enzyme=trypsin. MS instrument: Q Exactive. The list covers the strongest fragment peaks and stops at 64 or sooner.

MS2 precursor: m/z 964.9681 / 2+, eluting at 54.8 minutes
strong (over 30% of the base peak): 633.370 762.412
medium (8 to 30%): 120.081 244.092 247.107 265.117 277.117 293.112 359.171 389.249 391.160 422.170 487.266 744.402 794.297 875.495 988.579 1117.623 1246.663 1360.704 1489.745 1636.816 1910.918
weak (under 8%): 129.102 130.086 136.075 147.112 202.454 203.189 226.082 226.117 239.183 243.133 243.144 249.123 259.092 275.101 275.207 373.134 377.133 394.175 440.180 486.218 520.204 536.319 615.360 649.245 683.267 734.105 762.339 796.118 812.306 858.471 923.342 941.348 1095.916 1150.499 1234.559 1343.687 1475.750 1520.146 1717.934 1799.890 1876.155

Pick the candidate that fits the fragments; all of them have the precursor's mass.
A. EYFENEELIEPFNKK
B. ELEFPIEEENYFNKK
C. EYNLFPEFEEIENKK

Final answer: A, EYFENEELIEPFNKK.

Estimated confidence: very high, 99%
Peak labels: imm(F) at 120.081; y1-H2O+ at 129.102; y1-NH3+ at 130.086; imm(Y) at 136.075; y1+ at 147.112; int. EN-H2O at 226.082; int. EL at 243.133; int. NK at 243.144; int. EN at 244.092; int. FE-CO at 249.123; int. EE at 259.092; a2+ at 265.117; b2-H2O+ at 275.101; y2+ at 275.207; int. FE at 277.117; b2+ at 293.112; int. PFN at 359.171; int. ENE at 373.134; y3+ at 389.249; int. FEN at 391.160; b3-H2O+ at 422.170; b3+ at 440.180; int. NEEL at 486.218; int. PFNK at 487.266; int. FENE at 520.204; y4+ at 536.319; y5+ at 633.370; b5+ at 683.267; y6-H2O+ at 744.402; y6+ at 762.412; b6-H2O+ at 794.297; b6+ at 812.306; y7-NH3+ at 858.471; y7+ at 875.495; b7-H2O+ at 923.342; b7+ at 941.348; y8+ at 988.579; y9+ at 1117.623; b9-NH3+ at 1150.499; y10+ at 1246.663; y11-NH3+ at 1343.687; y11+ at 1360.704; y12+ at 1489.745; y13+ at 1636.816; y14+ at 1799.890